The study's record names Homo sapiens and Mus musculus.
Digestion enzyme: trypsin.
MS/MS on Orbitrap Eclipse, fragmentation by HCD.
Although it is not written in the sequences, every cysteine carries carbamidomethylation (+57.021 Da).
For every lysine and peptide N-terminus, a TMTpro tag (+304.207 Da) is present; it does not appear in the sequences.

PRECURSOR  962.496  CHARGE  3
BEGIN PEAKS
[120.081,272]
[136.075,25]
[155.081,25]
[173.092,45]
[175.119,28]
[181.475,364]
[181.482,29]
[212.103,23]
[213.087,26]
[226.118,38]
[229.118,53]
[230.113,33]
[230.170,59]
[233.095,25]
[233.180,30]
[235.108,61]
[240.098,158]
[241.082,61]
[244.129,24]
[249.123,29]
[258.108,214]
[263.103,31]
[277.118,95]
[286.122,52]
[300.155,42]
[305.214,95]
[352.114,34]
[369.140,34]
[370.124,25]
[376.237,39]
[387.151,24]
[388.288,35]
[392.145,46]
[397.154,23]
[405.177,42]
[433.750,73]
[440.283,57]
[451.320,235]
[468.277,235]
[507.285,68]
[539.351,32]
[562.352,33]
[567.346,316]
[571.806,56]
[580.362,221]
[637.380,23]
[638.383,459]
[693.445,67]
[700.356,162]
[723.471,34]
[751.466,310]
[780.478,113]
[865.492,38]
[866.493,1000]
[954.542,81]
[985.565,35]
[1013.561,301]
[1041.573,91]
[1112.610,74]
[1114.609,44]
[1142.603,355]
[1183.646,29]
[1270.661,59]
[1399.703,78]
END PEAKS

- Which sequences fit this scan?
  YVALDFEQEMATAASSSSLEK - high

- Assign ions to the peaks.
  451.320 [y1], 580.362 [y2], 693.445 [y3], 780.478 [y4], 954.542 [y6], 1041.573 [y7], 1112.610 [y8], 1183.646 [y9], 468.277 [b1], 567.346 [b2], 638.383 [b3], 751.466 [b4], 866.493 [b5], 1013.561 [b6], 1142.603 [b7], 1270.661 [b8], 1399.703 [b9], 562.352 [y2-H2O], 440.283 [a1], 539.351 [a2], 723.471 [a4], 985.565 [a6], 1114.609 [a7], 155.081 [internal AT-H2O], 173.092 [internal AT], 212.103 [internal AAS-H2O], 226.118 [internal ATA-H2O], 229.118 [internal LD], 230.113 [internal AAS], 235.108 [internal DF-CO], 240.098 [internal EQ-H2O], 244.129 [internal ATA], 249.123 [internal FE-CO], 258.108 [internal EQ], 263.103 [internal DF], 277.118 [internal FE], 300.155 [internal ALD], 369.140 [internal EQE-H2O], 387.151 [internal EQE], 392.145 [internal DFE], 405.177 [internal FEQ], 120.081 [Imm-F], 136.075 [Imm-Y], 305.214 [tag ion]

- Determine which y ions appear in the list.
  y1, y2, y3, y4, y6, y7, y8 and y9.

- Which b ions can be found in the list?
  b1, b2, b3, b4, b5, b6, b7, b8 and b9.